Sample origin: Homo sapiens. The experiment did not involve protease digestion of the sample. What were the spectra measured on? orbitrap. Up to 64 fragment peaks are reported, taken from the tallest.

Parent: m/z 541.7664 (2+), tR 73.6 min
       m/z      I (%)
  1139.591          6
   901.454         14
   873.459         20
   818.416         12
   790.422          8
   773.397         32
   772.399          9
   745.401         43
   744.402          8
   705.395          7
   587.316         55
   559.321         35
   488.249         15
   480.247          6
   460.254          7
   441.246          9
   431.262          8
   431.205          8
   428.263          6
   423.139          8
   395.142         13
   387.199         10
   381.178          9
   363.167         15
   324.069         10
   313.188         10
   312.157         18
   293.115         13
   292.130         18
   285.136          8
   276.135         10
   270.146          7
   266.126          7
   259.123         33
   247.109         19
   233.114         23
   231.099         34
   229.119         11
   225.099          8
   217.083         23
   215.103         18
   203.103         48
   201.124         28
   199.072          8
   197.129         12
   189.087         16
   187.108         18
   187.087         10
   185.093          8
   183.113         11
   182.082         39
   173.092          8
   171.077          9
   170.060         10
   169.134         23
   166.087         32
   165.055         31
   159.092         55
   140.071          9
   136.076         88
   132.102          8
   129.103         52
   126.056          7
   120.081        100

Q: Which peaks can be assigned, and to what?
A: 182.082 [y1 +Y], 231.099 [b2 +TE], 387.199 [b3 +R], 488.249 [b4 +T], 587.316 [b5 +V], 773.397 [b6 +W], 901.454 [b7 +Q], 292.130 [y2-H2O], 293.115 [y2-NH3], 203.103 [a2], 460.254 [a4], 559.321 [a5], 745.401 [a6], 873.459 [a7], 136.076 [immonium Y], 159.092 [immonium W]

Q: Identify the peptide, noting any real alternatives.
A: TERTVWQY
Match probability: 99%

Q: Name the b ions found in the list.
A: b2, b3, b4, b5, b6 and b7.

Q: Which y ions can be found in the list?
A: y1.

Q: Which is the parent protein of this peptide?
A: Tyrosine-protein phosphatase non-receptor type 11 (PTPN11, Q06124), residues 411 to 418.

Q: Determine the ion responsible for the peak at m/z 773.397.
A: Identity of m/z 773.397: b6 - the first 6 residues (TERTVW), charge 1+.